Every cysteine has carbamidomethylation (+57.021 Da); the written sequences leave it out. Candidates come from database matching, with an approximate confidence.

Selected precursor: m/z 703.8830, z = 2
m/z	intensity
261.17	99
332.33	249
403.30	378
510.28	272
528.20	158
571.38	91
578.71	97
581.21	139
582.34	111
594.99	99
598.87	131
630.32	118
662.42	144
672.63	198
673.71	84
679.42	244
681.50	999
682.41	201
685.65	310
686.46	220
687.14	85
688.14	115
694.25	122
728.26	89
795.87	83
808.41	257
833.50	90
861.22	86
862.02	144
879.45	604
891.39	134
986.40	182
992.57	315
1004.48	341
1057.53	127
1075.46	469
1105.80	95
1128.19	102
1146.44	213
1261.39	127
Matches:
1. AETILAEYIAANK: very high
Modified residues: none | Chemical formula: C63H103N15O21 | Share of listed intensity explained: 57% | Cleavages seen: 9 of 12 | Measured neutral mass: 1405.751 Da
Assigned peaks: 261.17 y2; 332.33 y3; 403.30 y4; 679.42 y6; 808.41 y7; 879.45 y8; 992.57 y9; 1105.80 y10; 528.20 b5; 728.26 b7; 891.39 b8; 1004.48 b9; 1075.46 b10; 1146.44 b11; 662.42 y6-NH3; 594.99 y11-H2O++; 510.28 b5-H2O; 581.21 b6-H2O; 986.40 b9-H2O; 1057.53 b10-H2O

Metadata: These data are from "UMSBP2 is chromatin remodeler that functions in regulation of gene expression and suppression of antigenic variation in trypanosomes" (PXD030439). The sample analysed here came from Trypanosoma brucei. Sample details: material: cell lysate; treatment: affinity pull-down with TbUMSBP2 bait; extract: high-salt eluate, SDS-PAGE gel band, tryptic digest. The protein sample was treated with trypsin for digestion. Instrument used: LTQ Orbitrap. Fragmentation used: CID. The fragment scans are low resolution (about ±0.5 m/z).